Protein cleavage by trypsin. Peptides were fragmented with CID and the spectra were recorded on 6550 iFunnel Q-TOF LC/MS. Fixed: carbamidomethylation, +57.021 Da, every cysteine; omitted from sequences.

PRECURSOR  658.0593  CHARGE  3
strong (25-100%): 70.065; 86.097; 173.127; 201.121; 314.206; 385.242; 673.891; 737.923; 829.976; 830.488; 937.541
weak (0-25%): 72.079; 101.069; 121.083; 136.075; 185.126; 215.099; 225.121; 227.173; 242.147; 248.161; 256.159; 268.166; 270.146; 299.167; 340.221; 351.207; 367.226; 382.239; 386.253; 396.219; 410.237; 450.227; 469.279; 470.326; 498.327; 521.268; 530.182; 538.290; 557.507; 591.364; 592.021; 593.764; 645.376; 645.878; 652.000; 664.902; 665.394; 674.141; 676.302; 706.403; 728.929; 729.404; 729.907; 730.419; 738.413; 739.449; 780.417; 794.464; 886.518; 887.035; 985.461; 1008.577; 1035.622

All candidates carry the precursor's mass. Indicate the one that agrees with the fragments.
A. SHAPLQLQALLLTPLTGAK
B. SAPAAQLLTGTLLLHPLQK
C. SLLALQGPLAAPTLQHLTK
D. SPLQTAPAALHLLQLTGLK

C.

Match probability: 99%
Assignments:
m/z 70.065: imm(P)
m/z 86.097: imm(L/I)
m/z 101.069: imm(Q)
m/z 173.127: a2
m/z 185.126: int(LA)
m/z 201.121: b2
m/z 227.173: int(LL)
m/z 242.147: int(LQ)
m/z 248.161: y2
m/z 268.166: int(GPL)
m/z 270.146: int(APT)
m/z 314.206: b3
m/z 385.242: b4
m/z 469.279: y8^2
m/z 498.327: b5
m/z 645.376: y12^2
m/z 645.878: y12^2 isotope
m/z 665.394: b7-H2O
m/z 673.891: y13^2
m/z 728.929: y14-H2O^2
m/z 729.404: y14-NH3^2
m/z 729.907: y14-NH3^2 isotope
m/z 737.923: y14^2
m/z 739.449: y6
m/z 794.464: y15^2
m/z 829.976: y16^2
m/z 886.518: y17^2
m/z 937.541: y8
m/z 1008.577: y9
m/z 1035.622: b11